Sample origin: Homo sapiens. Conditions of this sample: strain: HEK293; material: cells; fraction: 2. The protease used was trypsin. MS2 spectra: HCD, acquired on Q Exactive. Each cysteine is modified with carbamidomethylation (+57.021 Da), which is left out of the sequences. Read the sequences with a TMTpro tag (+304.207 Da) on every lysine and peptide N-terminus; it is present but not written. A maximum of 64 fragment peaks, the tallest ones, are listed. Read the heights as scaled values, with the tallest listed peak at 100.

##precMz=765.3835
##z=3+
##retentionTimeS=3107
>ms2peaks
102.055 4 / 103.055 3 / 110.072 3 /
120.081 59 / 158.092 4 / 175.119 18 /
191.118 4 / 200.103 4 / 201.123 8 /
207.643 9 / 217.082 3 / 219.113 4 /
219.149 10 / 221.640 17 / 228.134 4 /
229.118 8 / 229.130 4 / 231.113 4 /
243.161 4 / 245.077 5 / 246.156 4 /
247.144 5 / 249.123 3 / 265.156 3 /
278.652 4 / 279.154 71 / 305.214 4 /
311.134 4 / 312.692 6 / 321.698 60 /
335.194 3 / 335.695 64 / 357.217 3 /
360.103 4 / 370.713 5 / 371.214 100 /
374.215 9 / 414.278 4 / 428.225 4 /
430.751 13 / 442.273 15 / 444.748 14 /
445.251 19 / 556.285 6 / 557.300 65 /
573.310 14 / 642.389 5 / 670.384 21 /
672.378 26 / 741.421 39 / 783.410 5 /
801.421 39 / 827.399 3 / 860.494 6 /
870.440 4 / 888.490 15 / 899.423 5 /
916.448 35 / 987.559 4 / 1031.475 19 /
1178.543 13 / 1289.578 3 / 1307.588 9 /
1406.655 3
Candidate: HDIAFVEFDN[Deamidated]EVQAGAAR
Match confidence: very strong
Close rivals: none found
Elemental formula: C95[13C]7H153N25[15N]2O33 | Calculated monoisotopic mass: 2293.1300 Da | Bonds covered: 16 of 17 | Source protein: U1 small nuclear ribonucleoprotein A (SNRPA, P09012) | Residues: 244-261 | Residues the ladder does not order: G15-A16
What each peak is: 102.055 imm E | 110.072 imm H | 120.081 imm F | 158.092 y1-NH3+ | 175.119 y1+ | 191.118 int. AF-CO | 200.103 int. QA | 201.123 int. DI-CO | 217.082 int. N[Deamidated]E-CO | 219.113 int. AF | 219.149 int. FV-CO | 221.640 b1++ | 228.134 int. VQ | 229.118 int. DI | 229.130 y2-NH3+ | 245.077 int. N[Deamidated]E | 246.156 y2+ | 247.144 int. FV | 279.154 b2++ | 305.214 cleaved tag | 335.695 b3++ | 360.103 int. DN[Deamidated]E | 371.214 b4++ | 374.215 y4+ | 414.278 a1+ | 428.225 y5-NH3+ | 442.273 b1+ | 444.748 b5++ | 445.251 y5+ | 556.285 y6-NH3+ | 557.300 b2+ | 573.310 y6+ | 642.389 a3+ | 670.384 b3+ | 672.378 y7+ | 741.421 b4+ | 783.410 y8-H2O+ | 801.421 y8+ | 860.494 a5+ | 888.490 b5+ | 899.423 y9-NH3+ | 916.448 y9+ | 987.559 b6+ | 1031.475 y10+ | 1178.543 y11+ | 1289.578 y12-H2O+ | 1307.588 y12+ | 1406.655 y13+